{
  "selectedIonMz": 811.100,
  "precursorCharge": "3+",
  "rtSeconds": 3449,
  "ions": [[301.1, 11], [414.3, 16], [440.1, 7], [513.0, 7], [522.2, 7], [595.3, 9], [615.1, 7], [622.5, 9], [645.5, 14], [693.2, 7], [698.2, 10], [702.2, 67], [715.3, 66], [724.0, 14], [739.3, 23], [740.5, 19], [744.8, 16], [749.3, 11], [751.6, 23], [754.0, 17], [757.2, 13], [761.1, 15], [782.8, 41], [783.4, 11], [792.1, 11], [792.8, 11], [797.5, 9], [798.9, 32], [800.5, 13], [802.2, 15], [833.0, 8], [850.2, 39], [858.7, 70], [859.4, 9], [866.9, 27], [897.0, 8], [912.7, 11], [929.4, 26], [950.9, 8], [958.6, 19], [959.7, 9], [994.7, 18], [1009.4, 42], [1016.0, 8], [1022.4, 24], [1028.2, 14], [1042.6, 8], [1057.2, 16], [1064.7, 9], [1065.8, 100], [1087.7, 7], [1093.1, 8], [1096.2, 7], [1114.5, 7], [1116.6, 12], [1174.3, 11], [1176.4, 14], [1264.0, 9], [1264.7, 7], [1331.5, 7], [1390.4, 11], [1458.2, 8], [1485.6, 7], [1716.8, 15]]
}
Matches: {"FC[+57.0215]NAFNIPLVNLVDVPGFLPGK": "90%"}
PTMs: carbamidomethylation on C2 | Molecular formula: C115H175N27O29S | Intensity explained: 56% | Cleavages seen: 11 of 21 | Taxon: Akkermansia muciniphila | Precursor neutral mass: 2430.278 Da
Fragment annotation:
y_3 301.1
y_4 414.3
b_11^2+ 645.5
b_12-18^2+ 693.2
y_7-17 698.2
b_12^2+ 702.2
y_7 715.3
b_13^2+ 751.6
b_6 754.0
y_15^2+ 782.8
b_7-17 or b_15-18^2+ 850.2
b_15^2+ 858.7
y_17^2+ 897.0
y_9 929.4
b_18^2+ 1009.4
y_10 1028.2
b_19-18^2+ 1057.2
b_19^2+ 1065.8
b_20^2+ 1114.5
b_10 1176.4
b_13-17 1485.6
b_15 1716.8

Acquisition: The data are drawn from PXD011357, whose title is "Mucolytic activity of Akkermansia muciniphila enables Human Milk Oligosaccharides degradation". Sample species: Akkermansia muciniphila ATCC BAA-835. Recorded for this sample: strain: Muc T (ATCC BAA-835); material: cells; genotype: wild type; medium: basal medium with 0.5% purified mucin; time: 15 h. Proteins were proteolysed with trypsin. Peptides were fragmented with CID and the spectra were recorded on LTQ Orbitrap. MS2 resolution: low (0.5 m/z tolerance).